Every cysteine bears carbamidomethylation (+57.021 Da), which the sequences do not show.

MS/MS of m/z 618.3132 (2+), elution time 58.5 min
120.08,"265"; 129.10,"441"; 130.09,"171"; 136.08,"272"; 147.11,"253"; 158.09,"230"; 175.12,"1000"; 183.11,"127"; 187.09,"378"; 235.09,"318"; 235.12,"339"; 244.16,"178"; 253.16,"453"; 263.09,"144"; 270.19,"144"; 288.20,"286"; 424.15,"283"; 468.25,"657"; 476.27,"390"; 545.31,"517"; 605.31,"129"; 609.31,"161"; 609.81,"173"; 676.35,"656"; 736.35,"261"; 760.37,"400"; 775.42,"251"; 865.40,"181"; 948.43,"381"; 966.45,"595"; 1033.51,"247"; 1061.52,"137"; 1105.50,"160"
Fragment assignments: [(175.12, "y1 +R"), (288.20, "y2 +L"), (476.27, "y4 +MG"), (605.31, "y5 +E"), (736.35, "y6 +M"), (865.40, "y7 +E"), (966.45, "y8 +T"), (270.19, "b2 +LR"), (760.37, "b6"), (948.43, "b8 +MG"), (1061.52, "b9 +L"), (158.09, "y1-NH3"), (1105.50, "y9-NH3"), (253.16, "b2-NH3"), (1033.51, "a9"), (609.31, "prec-H2O(2+)"), (609.81, "prec-NH3(2+)")]
Suggested sequence: LRTEMEMGLR [very strong]
Theoretical neutral mass: 1234.6162 Da
Mass error: -3.5 ppm
Matched intensity: 50%
Bond coverage: 7 of 9
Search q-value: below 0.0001
Source protein: Hexokinase-1 (Hk1, P05708)
Protein's organism: Rattus norvegicus
Neutral mass: 1234.612 Da
Order taken from the database: L1-R2, M7-G8

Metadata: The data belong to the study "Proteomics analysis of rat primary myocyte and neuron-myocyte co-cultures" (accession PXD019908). Sample organism: Rattus norvegicus. The study asks how sympathetic neurons affect cardiomyocyte network dynamics and conduction, using neonatal rat cardiomyocyte monocultures and sympathetic stellate neuron–cardiomyocyte co-cultures. Label-free proteomics compared co-cultures with myocyte monocultures. Only the co-culture runs are in this set. Digestion protease: trypsin. Instrument used: Q Exactive.